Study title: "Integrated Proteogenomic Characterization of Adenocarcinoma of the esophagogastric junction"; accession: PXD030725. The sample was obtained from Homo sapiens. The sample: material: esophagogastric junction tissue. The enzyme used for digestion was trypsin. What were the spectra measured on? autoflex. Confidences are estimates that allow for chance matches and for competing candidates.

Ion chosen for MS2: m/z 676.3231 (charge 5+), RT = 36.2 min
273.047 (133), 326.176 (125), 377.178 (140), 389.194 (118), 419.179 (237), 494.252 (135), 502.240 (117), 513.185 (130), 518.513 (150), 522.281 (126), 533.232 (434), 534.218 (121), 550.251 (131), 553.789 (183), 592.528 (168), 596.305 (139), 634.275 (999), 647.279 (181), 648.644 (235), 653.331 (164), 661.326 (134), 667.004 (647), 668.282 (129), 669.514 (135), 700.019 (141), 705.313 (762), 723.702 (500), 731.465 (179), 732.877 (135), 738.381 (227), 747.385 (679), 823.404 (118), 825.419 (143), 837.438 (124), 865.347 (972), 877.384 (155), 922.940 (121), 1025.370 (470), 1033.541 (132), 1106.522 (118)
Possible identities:
1. ILQHFHSESKPIC[+57.0215]AVGHGVAALC[+57.0215]C[+57.0215]ATNEDR (0.90)
Calculated monoisotopic mass: 3376.5863 Da | Share of listed intensity explained: 58% | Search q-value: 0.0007 | From protein: Glutamine amidotransferase-like class 1 domain-containing protein 1 (GATD1, Q8NB37) | Residues: 110-139 | Taxon: Homo sapiens
Fragment ions: 513.185: y8++, 533.232: y4, 550.251: int QHFH, 634.275: y5, 667.004: b18+++, 700.019: b19+++, 705.313: y6, 723.702: b20+++, 747.385: b21+++, 865.347: y7, 1025.370: y8